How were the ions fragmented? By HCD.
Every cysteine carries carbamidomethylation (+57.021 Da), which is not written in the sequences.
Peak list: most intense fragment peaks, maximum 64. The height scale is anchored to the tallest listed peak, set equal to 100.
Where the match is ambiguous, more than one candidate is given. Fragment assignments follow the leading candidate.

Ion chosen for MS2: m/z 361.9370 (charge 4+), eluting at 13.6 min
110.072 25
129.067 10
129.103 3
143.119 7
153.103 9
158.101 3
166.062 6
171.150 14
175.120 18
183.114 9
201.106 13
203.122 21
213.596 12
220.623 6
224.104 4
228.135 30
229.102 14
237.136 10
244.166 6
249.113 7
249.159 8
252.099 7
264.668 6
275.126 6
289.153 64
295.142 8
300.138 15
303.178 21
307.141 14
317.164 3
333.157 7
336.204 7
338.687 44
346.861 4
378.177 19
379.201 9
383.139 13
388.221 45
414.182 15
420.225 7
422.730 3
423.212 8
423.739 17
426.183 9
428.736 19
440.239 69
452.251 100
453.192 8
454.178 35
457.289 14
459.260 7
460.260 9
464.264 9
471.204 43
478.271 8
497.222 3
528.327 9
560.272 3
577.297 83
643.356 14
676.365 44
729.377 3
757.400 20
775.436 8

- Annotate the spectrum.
  175.120 y1 +R, 303.178 y2 +Q, 440.239 y3 +H, 220.623 y3++, 577.297 y4 +H, 289.153 y4++, 676.365 y5 +V, 338.687 y5++, 775.436 y6 +V, 388.221 y6++, 423.739 y7++ +A, 452.251 y8++ +G, 229.102 b2 +PM, 300.138 b3 +A, 414.182 b4 +N, 471.204 b5 +G, 423.212 y3-NH3, 560.272 y4-NH3, 453.192 b5-H2O, 454.178 b5-NH3, 201.106 a2, 129.067 int. GA, 228.135 int. GAV, 237.136 int. VH, 275.126 int. HH, 336.204 int. VVH, 110.072 imm H

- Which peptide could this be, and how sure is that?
  PMANGAGAVVHHQR (99%)

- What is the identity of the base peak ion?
  mz=452.251; ion=y8++; description=the last 8 residues (GAVVHHQR), charge 2+